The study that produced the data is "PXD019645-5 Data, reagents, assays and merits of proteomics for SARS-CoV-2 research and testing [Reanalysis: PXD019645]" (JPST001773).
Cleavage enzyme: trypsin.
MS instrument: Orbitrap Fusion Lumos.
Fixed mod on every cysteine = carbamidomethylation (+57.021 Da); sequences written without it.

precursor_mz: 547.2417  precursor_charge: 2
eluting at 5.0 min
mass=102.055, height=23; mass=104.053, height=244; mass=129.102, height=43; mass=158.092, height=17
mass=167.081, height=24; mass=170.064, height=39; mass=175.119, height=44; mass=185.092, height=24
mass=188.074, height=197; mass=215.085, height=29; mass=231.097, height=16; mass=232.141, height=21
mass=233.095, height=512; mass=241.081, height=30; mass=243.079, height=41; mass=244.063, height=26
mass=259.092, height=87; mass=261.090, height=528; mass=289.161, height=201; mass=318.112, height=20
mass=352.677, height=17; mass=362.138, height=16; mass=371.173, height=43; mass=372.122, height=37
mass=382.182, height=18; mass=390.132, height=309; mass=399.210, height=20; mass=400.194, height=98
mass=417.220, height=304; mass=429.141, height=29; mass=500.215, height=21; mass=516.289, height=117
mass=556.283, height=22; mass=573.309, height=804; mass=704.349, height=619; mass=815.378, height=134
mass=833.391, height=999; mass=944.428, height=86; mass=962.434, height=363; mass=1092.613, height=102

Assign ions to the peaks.
175.119: y1
232.141: y2
289.161: y3
417.220: y4
516.289: y5
573.309: y6
704.349: y7
352.677: y7(2+)
833.391: y8
962.434: y9
261.090: b2
390.132: b3
158.092: y1-NH3
399.210: y4-H2O
400.194: y4-NH3
556.283: y6-NH3
815.378: y8-H2O
944.428: y9-H2O
243.079: b2-H2O
372.122: b3-H2O
233.095: a2
362.138: a3
231.097: int EE-CO
241.081: int EE-H2O
259.092: int EE
318.112: int EMG
102.055: E immonium
104.053: M immonium

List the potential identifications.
{"MEEMGVQGGR": 0.99}

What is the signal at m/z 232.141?
The peak at m/z 232.141 is assigned to y2, which represents the last 2 residues (GR), charge 1+.

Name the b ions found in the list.
b2 and b3.

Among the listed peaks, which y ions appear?
y1, y2, y3, y4, y5, y6, y7, y8 and y9.